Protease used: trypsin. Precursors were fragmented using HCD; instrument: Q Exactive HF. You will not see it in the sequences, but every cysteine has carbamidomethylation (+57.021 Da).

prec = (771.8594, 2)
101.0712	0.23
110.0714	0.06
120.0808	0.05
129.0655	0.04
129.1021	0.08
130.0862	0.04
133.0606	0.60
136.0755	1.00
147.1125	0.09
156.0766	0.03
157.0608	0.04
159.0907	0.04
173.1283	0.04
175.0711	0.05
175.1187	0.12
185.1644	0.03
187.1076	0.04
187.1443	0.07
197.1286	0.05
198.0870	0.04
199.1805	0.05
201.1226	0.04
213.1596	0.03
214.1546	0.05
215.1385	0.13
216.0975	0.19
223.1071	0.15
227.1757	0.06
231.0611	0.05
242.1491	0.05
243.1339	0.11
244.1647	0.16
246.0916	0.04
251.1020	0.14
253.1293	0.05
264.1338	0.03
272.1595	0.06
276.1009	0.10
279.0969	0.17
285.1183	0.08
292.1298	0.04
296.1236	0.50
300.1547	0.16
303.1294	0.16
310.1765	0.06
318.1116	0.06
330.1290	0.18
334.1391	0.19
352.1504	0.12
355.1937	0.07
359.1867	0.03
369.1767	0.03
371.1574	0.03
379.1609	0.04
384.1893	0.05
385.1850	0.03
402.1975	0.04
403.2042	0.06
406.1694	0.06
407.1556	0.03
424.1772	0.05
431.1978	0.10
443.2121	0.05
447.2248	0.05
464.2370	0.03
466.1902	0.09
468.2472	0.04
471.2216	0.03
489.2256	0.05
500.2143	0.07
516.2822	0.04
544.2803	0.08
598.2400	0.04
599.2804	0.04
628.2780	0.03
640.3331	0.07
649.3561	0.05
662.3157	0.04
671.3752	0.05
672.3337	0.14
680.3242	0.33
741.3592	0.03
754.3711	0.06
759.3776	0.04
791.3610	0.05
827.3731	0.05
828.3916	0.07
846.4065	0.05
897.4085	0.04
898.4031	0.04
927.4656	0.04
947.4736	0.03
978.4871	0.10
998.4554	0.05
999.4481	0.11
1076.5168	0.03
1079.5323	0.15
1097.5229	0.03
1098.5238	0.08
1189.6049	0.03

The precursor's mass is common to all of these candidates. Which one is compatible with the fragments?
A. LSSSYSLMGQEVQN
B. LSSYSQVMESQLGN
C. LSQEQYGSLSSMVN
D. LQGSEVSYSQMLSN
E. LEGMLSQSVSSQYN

The peptide is LEGMLSQSVSSQYN (E).

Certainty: firm, 99%
Peak identities: 133.06 y1, 296.12 y2, 424.18 y3, 598.24 y5, 999.45 y9, 243.13 b2, 300.15 b3, 431.20 b4, 544.28 b5, 759.38 b7, 846.41 b8, 279.10 y2-NH3, 406.17 y3-H2O, 407.16 y3-NH3, 741.36 b7-H2O, 828.39 b8-H2O, 927.47 b9-H2O, 215.14 a2, 272.16 a3, 403.20 a4, 516.28 a5, 285.12 int SQS-H2O, 303.13 int SQS, 318.11 int EGM, 379.16 int SQY, 402.20 int SQSV, 466.19 int SSQY, 101.07 imm Q, 136.08 imm Y